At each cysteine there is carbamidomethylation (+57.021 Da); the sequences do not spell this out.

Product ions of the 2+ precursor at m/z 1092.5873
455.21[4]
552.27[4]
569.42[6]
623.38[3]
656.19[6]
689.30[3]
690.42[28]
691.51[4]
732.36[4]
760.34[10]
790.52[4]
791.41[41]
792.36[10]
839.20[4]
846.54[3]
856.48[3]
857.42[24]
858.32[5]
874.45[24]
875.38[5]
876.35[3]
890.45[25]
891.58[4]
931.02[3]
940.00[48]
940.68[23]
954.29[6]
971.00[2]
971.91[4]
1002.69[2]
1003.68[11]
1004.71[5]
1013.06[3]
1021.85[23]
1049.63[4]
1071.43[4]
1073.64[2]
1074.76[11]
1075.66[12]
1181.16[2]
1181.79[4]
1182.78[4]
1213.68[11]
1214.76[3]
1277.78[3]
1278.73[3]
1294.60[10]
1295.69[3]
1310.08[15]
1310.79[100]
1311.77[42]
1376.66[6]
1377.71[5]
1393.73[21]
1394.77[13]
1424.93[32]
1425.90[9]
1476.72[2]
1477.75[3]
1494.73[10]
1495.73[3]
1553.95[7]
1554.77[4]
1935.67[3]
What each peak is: y6 = 690.42; y6 iso1 = 691.51; a7 = 732.36; b7 = 760.34; y7 = 791.41; y7 iso1 = 792.36; b8-H2O = 856.48; b8-NH3 = 857.42; b8-NH3 iso1 = 858.32; b8 = 874.45; b8 iso1 = 875.38; y8 = 890.45; y17-H2O²⁺ = 931.02; y17²⁺ = 940.00; b9-NH3 = 954.29; y9 = 1003.68; y9 iso1 = 1004.71; y18²⁺ = 1021.85; y11 = 1213.68; y11 iso1 = 1214.76; b12 = 1294.60; b12 iso1 = 1295.69; y12 = 1310.79; y12 iso1 = 1311.77; b13-NH3 = 1376.66; b13-NH3 iso1 = 1377.71; b13 = 1393.73; b13 iso1 = 1394.77; y13 = 1424.93; y13 iso1 = 1425.90; b14-H2O = 1476.72; b14-NH3 = 1477.75; b14 = 1494.73; b14 iso1 = 1495.73; y14 = 1553.95; y14 iso1 = 1554.77
Match: AAYPDLENPPLIVTPSQQPK[+6.0201] (99%)
Calculated monoisotopic mass: 2183.1570 Da
Cleavages seen: 10 of 19
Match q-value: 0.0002
Protein's organism: Mus musculus
Precursor neutral mass: 2183.160 Da
Order taken from the database: P4-L6, P10-L11, P15-K20

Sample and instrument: The sample was sourced from Mus musculus. Protease for the digest: trypsin. The spectra were recorded on LTQ Orbitrap. Expect fragment mass errors of up to 0.5 m/z.